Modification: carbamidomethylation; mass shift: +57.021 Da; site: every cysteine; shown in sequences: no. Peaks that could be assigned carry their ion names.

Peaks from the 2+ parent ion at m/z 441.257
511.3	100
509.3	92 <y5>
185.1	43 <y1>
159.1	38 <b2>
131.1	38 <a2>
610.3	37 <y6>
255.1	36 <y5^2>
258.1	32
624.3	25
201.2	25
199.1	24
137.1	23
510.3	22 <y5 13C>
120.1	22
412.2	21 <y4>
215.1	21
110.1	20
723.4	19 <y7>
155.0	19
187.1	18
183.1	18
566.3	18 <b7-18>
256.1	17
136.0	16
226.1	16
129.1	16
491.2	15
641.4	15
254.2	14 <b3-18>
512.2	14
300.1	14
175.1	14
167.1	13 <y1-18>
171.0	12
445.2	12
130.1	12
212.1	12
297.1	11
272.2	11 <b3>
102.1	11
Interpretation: SAITPGGLR(+10)
Confidence in the match: 99%
Alternatives: nothing close
Mods: a heavy SILAC label on R9
Chemical formula: C31[13C]6H66N8[15N]4O12
Monoisotopic mass: 880.5006 Da
Precursor neutral mass: 880.499 Da

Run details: The biological material was derived from Homo sapiens. Which instrument? Orbitrap Fusion. The fragment scans are low resolution (about ±0.5 m/z).